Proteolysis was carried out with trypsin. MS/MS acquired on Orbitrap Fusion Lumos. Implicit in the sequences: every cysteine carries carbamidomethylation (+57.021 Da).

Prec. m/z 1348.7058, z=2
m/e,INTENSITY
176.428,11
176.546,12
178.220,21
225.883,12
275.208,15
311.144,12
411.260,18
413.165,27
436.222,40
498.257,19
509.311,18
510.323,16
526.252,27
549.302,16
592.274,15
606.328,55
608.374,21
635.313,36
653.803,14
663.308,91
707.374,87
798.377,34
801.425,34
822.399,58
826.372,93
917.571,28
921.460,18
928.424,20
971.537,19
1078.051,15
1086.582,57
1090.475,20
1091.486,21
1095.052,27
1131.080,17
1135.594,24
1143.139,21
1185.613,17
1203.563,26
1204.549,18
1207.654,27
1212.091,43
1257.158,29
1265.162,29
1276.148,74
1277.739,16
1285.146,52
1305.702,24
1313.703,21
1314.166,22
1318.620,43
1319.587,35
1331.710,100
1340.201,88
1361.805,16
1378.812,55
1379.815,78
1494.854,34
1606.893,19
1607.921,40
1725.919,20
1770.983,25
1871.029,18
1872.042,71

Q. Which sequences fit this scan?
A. APDELHYTYLDTFGRPVIVAYKK
Probability: 0.99
Could also be: -

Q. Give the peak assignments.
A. [(275.208, "y2"), (509.311, "y4"), (608.374, "y5"), (917.571, "y8"), (1378.812, "y12"), (1871.029, "y16"), (413.165, "b4"), (526.252, "b5"), (663.308, "b6"), (826.372, "b7"), (1090.475, "b9"), (1203.563, "b10"), (1318.620, "b11"), (1361.805, "y12-NH3"), (498.257, "a5"), (635.313, "a6"), (798.377, "a7"), (1340.201, "precursor-NH3(2+)"), (592.274, "internal-PDELH"), (1091.486, "b9+i"), (1379.815, "y12+i")]